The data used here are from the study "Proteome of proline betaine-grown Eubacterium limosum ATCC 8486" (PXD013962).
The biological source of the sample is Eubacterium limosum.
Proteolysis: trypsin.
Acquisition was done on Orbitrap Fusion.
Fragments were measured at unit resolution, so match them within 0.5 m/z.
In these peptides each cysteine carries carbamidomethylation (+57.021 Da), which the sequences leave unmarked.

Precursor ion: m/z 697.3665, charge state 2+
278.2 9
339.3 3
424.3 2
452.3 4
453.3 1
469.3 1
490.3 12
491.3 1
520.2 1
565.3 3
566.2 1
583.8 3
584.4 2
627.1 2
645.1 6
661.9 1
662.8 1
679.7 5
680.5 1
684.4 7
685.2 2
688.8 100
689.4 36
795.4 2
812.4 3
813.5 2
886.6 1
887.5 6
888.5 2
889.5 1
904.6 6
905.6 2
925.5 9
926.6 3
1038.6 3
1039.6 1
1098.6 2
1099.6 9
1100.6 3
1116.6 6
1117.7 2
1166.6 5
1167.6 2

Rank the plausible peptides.
QVGAILQGHPDMK - 99%

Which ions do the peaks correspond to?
{"prec-H2O++": 688.8, "y4": 490.3, "b11-NH3": 1099.6, "y8": 925.5, "y2": 278.2, "y6": 684.4, "b11": 1116.6, "b9-NH3": 887.5, "b9": 904.6, "y11": 1166.6, "b5-NH3": 452.3, "y7": 812.4, "y8 M+1": 926.6, "b11-NH3 M+1": 1100.6, "b4-NH3": 339.3, "b6-NH3": 565.3, "y9": 1038.6, "y11++": 583.8, "y11 M+1": 1167.6, "b11 M+1": 1117.7, "b9-NH3 M+1": 888.5, "b9 M+1": 905.6, "b11-H2O": 1098.6, "y6 M+1": 685.2, "y7 M+1": 813.5, "y4 M+1": 491.3, "b5": 469.3, "b5-NH3 M+1": 453.3, "y9 M+1": 1039.6, "b6-NH3 M+1": 566.2}

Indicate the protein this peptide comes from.
Transketolase (B2M23_06030, A0AAC9W1Y0), residues 91 to 103 (not unique: other genes encoding it, 1).

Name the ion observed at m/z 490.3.
The peak at m/z 490.3 is the ion y4, which here means the last 4 residues (PDMK), charge 1+.

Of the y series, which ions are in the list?
y2, y4, y6, y7, y8, y9 and y11.

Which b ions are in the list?
b5, b9 and b11.